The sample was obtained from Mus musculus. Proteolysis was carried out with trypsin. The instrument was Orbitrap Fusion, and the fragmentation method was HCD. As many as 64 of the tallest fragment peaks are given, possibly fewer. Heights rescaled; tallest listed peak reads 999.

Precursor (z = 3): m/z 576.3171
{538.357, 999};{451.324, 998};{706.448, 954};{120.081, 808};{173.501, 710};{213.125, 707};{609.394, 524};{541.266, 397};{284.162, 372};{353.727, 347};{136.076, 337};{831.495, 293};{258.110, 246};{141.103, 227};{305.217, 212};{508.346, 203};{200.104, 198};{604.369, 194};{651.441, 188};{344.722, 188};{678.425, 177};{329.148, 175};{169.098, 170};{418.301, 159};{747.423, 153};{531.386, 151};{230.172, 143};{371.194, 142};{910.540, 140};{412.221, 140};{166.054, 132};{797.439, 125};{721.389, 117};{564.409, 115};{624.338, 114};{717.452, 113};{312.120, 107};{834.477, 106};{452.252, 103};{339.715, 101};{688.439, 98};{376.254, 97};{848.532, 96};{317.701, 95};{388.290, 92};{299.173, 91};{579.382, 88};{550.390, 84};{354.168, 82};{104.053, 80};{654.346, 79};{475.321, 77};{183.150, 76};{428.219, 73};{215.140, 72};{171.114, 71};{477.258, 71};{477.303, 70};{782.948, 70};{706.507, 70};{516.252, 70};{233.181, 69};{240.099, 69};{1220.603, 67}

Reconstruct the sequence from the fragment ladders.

At charge 3+, a precursor m/z of 576.3171 gives a neutral mass of 1725.929 Da.

With water plus a proton (19.018) as the starting point, the y ladder from the C-terminus reads:
y1 451.324: +432.306 = K(+304.21)
y2 538.357: +87.033 = S
y3 609.394: +71.037 = A
y4 706.448: +97.054 = P
y6 910.540: +204.092 = a gap that could be F + G
Delta mass, final y ion to intact peptide (MH+): 816.40 = a gap of unknown composition

b fragments, read from the N-terminus, starting with one proton (1.007):
b? 213.125: +212.118 = a gap of unknown composition
b? 284.162: +71.037 = A
b? 412.221: +128.059 = Q
b? 541.266: +129.045 = E
b? 654.346: +113.080 = L/I

b 654.346 plus y 910.540 differs from the neutral mass plus two protons by 163.06 = Y

What the steps support is <gap 212.118>AQELY<gap 204.092>PASK[+304.2071]; they leave the rest open. Leu and Ile weigh the same, so both are written L.

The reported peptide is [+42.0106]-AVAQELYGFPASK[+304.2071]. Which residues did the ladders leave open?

212.118 Da is [+42.0106]-AV, whose residues add up to 212.116.
204.092 Da is GF, whose residues add up to 204.090.
The whole peptide comes to 1725.926 Da, against 1725.929 measured.

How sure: 99%
Assignments: 451.324 is y1, 538.357 is y2, 609.394 is y3, 706.448 is y4, 353.727 is y4++, 910.540 is y6, 213.125 is b2, 284.162 is b3, 412.221 is b4, 541.266 is b5, 654.346 is b6, 688.439 is y4-H2O, 344.722 is y4-H2O++, 141.103 is int PA-CO, 169.098 is int PA, 171.114 is int VA, 200.104 is int AQ, 240.099 is int QE-H2O, 258.110 is int QE, 299.173 is int VAQ, 329.148 is int AQE, 371.194 is int QEL, 428.219 is int VAQE, 120.081 is imm F, 136.076 is imm Y, 305.217 is intact tag